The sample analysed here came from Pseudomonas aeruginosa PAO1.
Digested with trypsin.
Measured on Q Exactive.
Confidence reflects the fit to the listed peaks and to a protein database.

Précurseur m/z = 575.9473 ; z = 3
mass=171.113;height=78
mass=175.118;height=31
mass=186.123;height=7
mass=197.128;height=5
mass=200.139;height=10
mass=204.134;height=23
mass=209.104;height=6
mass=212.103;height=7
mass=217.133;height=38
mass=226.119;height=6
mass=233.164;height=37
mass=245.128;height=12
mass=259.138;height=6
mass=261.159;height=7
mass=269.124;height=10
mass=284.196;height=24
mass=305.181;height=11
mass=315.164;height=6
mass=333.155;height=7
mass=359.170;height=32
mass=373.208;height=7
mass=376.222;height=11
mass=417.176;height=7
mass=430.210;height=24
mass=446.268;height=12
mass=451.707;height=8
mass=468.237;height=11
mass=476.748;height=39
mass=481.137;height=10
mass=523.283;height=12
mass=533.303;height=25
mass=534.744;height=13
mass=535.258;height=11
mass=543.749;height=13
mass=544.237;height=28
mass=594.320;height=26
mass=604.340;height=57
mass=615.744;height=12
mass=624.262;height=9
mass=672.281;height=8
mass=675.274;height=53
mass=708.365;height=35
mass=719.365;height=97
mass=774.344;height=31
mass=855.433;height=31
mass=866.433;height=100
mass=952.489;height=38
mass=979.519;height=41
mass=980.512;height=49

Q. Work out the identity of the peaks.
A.
mz,ion
204.134,y2
305.181,y3
376.222,y4
523.283,y5
594.320,y6
708.365,y7
855.433,y8
952.489,y9
476.748,y9²⁺
544.237,b5
675.274,b6
774.344,b7
186.123,y2-H2O
468.237,y9-NH3²⁺
315.164,int KGE
333.155,int FNA
359.170,int PFN
430.210,int PFNA

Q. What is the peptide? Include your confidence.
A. NDKGEMVPFNAFATGK - near certain

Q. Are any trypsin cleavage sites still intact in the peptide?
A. 1, namely after K3.

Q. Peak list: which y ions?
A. y2, y3, y4, y5, y6, y7, y8 and y9.